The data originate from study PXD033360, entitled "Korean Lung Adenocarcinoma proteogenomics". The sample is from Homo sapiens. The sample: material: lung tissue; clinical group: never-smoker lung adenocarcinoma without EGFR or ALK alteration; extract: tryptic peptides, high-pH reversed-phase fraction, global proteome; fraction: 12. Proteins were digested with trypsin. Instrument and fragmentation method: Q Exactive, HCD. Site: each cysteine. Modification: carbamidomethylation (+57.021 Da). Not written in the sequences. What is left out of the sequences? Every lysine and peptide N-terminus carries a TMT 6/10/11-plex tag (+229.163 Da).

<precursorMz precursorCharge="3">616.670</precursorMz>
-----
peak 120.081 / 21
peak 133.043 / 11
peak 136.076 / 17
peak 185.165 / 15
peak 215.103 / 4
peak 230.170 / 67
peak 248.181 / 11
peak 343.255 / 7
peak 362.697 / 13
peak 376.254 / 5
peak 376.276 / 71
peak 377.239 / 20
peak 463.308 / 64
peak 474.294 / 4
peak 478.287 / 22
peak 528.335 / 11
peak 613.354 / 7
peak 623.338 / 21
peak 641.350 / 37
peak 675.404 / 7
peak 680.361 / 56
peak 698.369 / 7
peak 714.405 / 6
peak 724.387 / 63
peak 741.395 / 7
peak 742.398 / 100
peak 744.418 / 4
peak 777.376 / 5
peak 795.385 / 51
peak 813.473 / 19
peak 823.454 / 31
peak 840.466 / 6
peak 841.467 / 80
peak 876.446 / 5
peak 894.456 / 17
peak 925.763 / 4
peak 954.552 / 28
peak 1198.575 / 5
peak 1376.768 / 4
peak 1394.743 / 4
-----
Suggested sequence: FTYTVLVDGCSK (99%)
Mods: only the fixed ones
Elemental formula: C78[13C]8H136N16[15N]2O24S
Theoretical neutral mass: 1846.9905 Da
Share of listed intensity explained: 88%
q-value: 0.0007
Source protein: Collagen alpha-2(I) chain (COL1A2, P08123)
Residues: 1308-1319
Observed mass: 1846.988 Da
Order not shown by the fragments: none
Peaks accounted for: 742.398 b4+ | 841.467 b5+ | 376.276 y1+ | 230.170 intact tag | 463.308 y2+ | 724.387 b4-H2O+ | 680.361 y4+ | 795.385 y5+ | 641.350 b3+ | 823.454 b5-H2O+ | 954.552 b6+ | 478.287 b2+ | 120.081 Imm-F | 623.338 y3+ | 377.239 b1+ | 813.473 a5+ | 894.456 y6+ | 136.076 Imm-Y | 133.043 Imm-C(cam) | 613.354 a3+ | 714.405 a4+ | 876.446 y6-H2O+ | 777.376 y5-H2O+ | 215.103 internal-VD